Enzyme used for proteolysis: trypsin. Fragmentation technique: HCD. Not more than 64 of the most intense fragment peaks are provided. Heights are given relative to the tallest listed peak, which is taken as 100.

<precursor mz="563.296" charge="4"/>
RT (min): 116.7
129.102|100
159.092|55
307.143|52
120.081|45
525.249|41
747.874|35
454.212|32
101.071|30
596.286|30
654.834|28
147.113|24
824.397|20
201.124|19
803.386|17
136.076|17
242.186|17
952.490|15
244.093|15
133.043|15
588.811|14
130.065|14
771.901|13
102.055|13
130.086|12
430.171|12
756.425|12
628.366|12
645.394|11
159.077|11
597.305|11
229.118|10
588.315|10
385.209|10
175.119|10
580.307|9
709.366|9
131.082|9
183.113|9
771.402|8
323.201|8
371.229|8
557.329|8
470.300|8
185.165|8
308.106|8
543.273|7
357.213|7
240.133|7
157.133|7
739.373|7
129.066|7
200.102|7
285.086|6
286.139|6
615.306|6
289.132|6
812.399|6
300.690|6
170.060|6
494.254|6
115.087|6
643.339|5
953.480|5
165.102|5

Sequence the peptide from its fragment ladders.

In neutral form, the 4+ precursor at m/z 563.296 has a mass of 2249.155 Da.

y ladder, starting at 19.018 for water plus a proton, read from the C-terminus:
y1 147.113: +128.095 = K
y2 307.143: +160.030 = C(+57.02)
y3 454.212: +147.069 = F
y4 525.249: +71.037 = A
y5 596.286: +71.037 = A
y6 709.366: +113.080 = L/I
y7 824.397: +115.031 = D
y8 952.490: +128.093 = K
From the final y ion to the whole peptide (MH+): 1297.67 = unidentified residues

From a start of one proton (1.007), the b ions read from the N-terminal end:
b2 242.186: +241.179 = perhaps K + L/I (order unknown)
b3 371.229: +129.043 = E
b4 470.300: +99.071 = V
b5 557.329: +87.029 = S
b6 628.366: +71.037 = A
b7 756.425: +128.059 = Q

Between the cleavages of b 756.425 and y 952.490, by the precursor mass: 542.25 = unidentified residues

These singly charged ions give only part of the sequence: (241.179 Da)EVSAQ(542.25 Da)KDLAAFC[Carbamidomethyl]K. L stands for leucine or isoleucine, which have the same mass.

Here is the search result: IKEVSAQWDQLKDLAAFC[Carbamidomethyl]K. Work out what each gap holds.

241.179 Da is IK, whose residues add up to 241.179.
542.25 Da is WDQL, whose residues add up to 542.249.
Whole peptide: calculated 2249.151 Da, measured 2249.155.

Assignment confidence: 99%
What each peak is:
| m/z | ion |
|---|---|
| 101.071 | imm Q |
| 102.055 | imm E |
| 120.081 | imm F |
| 129.102 | y1-H2O |
| 130.086 | y1-NH3 |
| 131.082 | internal SA-CO |
| 133.043 | imm C(cam) |
| 147.113 | y1 |
| 159.077 | internal SA |
| 159.092 | imm W |
| 200.102 | internal AQ |
| 201.124 | internal EV-CO |
| 229.118 | internal EV |
| 242.186 | b2 |
| 244.093 | internal DQ |
| 289.132 | y2-H2O |
| 307.143 | y2 |
| 308.106 | internal FC[Carbamidomethyl] |
| 357.213 | internal KEV |
| 371.229 | b3 |
| 430.171 | internal QWD |
| 454.212 | y3 |
| 470.300 | b4 |
| 525.249 | y4 |
| 557.329 | b5 |
| 588.315 | y10-H2O++ |
| 588.811 | y10-NH3++ |
| 596.286 | y5 |
| 628.366 | b6 |
| 654.834 | y11++ |
| 709.366 | y6 |
| 747.874 | y12++ |
| 756.425 | b7 |
| 771.402 | b13++ |
| 771.901 | b13++ iso1 |
| 803.386 | y13-NH3++ |
| 824.397 | y7 |
| 952.490 | y8 |